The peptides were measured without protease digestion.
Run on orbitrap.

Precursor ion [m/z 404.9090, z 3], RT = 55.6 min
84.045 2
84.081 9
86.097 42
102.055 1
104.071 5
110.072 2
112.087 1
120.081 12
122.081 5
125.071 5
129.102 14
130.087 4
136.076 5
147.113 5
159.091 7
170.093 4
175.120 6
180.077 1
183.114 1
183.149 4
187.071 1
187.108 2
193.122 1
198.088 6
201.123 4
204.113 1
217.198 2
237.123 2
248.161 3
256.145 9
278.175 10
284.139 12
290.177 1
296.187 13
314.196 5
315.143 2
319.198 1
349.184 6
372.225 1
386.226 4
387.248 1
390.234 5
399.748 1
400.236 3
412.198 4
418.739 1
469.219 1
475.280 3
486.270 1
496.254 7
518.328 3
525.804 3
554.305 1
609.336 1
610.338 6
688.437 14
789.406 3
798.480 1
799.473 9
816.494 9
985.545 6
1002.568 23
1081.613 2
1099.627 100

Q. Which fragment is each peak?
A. y10 (1099.627), imm(L/I) (86.097), y9 (1002.568), y7 (688.437), y1-H2O (129.102), internal PW (284.139), imm(K-NH3) (84.081), internal PW-CO (256.145), y8-NH3 (799.473), y8 (816.494), imm(W) (159.091), y9-NH3 (985.545), y4 (390.234), y1 (147.113), internal PWQ (412.198), a2 (183.149), y1-NH3 (130.087), y2 (248.161), y5 (518.328), y8-NH3²⁺ (400.236), y10-H2O (1081.613), imm(Q-NH3) (84.045), internal WQ (315.143), y4-NH3²⁺ (187.108), internal PWQG (469.219), y8-H2O²⁺ (399.748), y3 (319.198), y8-H2O (798.480), y4-H2O (372.225)

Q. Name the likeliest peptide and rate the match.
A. LPWQGLKAATK (secure, 99%)